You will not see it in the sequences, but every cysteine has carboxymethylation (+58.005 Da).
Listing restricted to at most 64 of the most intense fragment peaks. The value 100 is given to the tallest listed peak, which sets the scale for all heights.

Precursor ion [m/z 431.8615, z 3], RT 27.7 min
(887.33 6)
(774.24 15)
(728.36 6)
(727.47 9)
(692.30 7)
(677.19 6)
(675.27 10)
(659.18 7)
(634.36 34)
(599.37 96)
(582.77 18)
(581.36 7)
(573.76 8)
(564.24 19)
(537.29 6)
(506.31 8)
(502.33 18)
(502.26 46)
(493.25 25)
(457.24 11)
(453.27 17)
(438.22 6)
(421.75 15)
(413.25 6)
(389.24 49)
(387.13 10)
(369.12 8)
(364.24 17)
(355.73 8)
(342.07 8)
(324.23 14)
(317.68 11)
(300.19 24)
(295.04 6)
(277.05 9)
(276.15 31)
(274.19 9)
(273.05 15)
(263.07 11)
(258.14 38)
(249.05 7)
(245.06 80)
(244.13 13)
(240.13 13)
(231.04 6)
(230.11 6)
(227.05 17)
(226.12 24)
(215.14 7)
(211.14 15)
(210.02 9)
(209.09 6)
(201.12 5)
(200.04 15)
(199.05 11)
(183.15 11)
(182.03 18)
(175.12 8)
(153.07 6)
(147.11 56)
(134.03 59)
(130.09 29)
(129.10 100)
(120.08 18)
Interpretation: ECCDKPLLEK
Assignment confidence: 99%
Alternatives: n/a
Modified residues: only the fixed ones
Elemental formula: C53H88N12O21S2
Calculated monoisotopic mass: 1292.5628 Da
Mass error: -0.1 ppm
Share of listed intensity explained: 60%
Bond coverage: 9 of 9
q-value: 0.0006
Protein match: Albumin (ALB, P02769)
Location: 300-309
Protein's organism: Bos taurus
Interpreted peaks: y1-H2O (129.10), y1-NH3 (130.09), y1 (147.11), int(PL-CO) (183.15), int(PL) (211.14), int(DK) (244.13), int(CD-CO) (249.05), y2-H2O (258.14), a2 (263.07), b2-H2O (273.05), y2 (276.15), int(CD) (277.05), y5^2 (300.19), int(PLL) (324.23), y6-NH3^2 (355.73), y6^2 (364.24), y3 (389.24), y7^2 (421.75), int(PLLE) (453.27), y8-H2O^2 (493.25), y8^2 (502.26), y4 (502.33), y9-H2O^2 (573.76), y5-H2O (581.36), y9^2 (582.77), y5 (599.37), b5-H2O (677.19), y6 (727.47), b6-H2O (774.24), b7-H2O (887.33)

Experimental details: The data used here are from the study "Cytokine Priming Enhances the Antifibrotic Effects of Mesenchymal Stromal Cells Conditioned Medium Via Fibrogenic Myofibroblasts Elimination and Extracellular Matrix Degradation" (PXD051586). The material is from Homo sapiens. Experimental condition: strain: adipose-derived mesenchymal stromal cells; material: conditioned medium; treatment: none (resting); extract: proteins retained on 3 kDa filter. Protease used: trypsin. Instrument for these spectra: Orbitrap Fusion.